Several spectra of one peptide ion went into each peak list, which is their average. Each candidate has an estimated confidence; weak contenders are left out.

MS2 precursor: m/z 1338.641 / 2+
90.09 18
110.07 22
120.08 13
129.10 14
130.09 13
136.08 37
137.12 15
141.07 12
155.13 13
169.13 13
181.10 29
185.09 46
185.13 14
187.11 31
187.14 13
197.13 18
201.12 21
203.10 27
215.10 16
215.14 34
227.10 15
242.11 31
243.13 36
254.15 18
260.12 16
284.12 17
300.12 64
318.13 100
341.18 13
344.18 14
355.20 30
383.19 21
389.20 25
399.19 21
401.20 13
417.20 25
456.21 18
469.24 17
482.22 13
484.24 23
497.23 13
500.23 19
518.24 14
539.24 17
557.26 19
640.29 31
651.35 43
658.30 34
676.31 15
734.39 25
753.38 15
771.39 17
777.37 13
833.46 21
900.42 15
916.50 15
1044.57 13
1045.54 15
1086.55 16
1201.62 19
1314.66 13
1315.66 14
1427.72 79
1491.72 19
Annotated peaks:
203.10,b2 +TT
318.13,b3 +D
417.20,b4 +V
518.24,b5 +T
676.31,b7 +GT
129.10,y1-H2O
130.09,y1-NH3
185.09,b2-H2O
300.12,b3-H2O
399.19,b4-H2O
500.23,b5-H2O
557.26,b6-H2O
658.30,b7-H2O
771.39,b8-H2O
900.42,b9-H2O
389.20,a4
242.11,TGT-H2O internal
260.12,TGT internal
284.12,PEG internal
344.18,TIE internal
383.19,PEGV internal
401.20,GTIE internal
Ranked matches:
#1 TTDVTGTIELPEGVEM(ox)VM(cam)PGD(cam)NIK (0.30)
#2 TTDVTGTIELPEGVE(cam)M(ox)VM(cam)PGDNIK (0.25)
#3 TTDVTGTIELPE(cam)GVEM(ox)VM(cam)PGDNIK (0.15)
#4 something else (0.30)
Too few site-determining ions to place the modification firmly.

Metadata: Species of origin: Escherichia coli. The fragments were produced by HCD.